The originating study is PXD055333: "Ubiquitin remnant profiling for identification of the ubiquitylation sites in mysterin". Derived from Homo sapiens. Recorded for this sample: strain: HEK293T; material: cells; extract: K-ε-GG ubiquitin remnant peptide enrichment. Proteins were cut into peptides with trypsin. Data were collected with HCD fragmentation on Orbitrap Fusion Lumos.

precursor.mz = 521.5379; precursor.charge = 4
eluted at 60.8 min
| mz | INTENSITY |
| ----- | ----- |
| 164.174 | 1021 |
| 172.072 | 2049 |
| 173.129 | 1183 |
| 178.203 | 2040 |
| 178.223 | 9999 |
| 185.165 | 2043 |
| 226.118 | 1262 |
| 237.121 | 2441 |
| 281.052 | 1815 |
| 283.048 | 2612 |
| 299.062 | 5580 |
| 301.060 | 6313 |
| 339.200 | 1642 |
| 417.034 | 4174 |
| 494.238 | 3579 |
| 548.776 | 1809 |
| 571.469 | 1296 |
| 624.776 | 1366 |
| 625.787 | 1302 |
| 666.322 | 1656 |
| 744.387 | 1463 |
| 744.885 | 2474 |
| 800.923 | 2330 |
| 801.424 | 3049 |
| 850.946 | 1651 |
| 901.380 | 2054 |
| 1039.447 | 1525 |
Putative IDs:
* GNVLVLSQHKFASNVVEK(gg) (prob. 0.45)
* GNVLVLSQHK(gg)FASNVVEK (prob. 0.15)
Observed mass: 2082.122 Da
Explained peaks (best match): [(744.39, "y12(2+)"), (800.92, "y13(2+) +L"), (172.07, "b2 +GN"), (744.89, "y12(2+) 13C"), (801.42, "y13(2+) 13C")]